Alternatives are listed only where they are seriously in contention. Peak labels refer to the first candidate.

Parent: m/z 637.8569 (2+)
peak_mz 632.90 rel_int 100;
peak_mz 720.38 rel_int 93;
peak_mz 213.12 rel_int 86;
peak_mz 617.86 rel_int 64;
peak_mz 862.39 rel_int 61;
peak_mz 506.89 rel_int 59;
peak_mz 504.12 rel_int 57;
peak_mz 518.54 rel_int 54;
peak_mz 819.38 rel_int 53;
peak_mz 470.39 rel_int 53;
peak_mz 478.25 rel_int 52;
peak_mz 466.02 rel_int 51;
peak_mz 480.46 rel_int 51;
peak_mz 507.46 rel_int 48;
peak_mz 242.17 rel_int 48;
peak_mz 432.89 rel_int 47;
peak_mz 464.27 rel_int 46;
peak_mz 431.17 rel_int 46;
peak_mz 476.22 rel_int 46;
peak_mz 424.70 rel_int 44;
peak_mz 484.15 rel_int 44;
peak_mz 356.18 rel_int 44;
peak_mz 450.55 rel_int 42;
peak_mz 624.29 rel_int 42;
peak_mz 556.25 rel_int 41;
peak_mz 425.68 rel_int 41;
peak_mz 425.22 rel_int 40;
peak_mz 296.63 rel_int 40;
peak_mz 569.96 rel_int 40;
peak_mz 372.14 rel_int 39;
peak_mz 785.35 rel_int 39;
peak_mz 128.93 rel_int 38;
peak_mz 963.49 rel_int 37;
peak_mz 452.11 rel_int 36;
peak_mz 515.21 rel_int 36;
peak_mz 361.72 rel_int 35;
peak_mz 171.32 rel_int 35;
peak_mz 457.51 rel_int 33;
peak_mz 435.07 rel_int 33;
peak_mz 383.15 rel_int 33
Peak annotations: y7 = 720.38, b2 = 213.12, y9 = 862.39, y4 = 431.17, b5 = 484.15, y10 = 963.49
Proposed peptide: LVVTAATSTNAAR (high)
Calculated monoisotopic mass: 1273.6990 Da
Precursor mass error: +0.2 ppm
Matched intensity: 19%
Backbone bonds with an ion: 6 of 12
Protein: ABC-type branched-chain amino acid transport system, periplasmic component (Tery_1452, Q115T2)
Protein positions: 297-309

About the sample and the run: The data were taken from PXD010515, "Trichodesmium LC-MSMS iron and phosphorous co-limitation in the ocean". The analysed material came from Trichodesmium erythraeum IMS101. Recorded for this sample: strain: IMS101. enzyme=trypsin. MS instrument: Orbitrap Fusion. The fragment scans are low resolution (about ±0.5 m/z).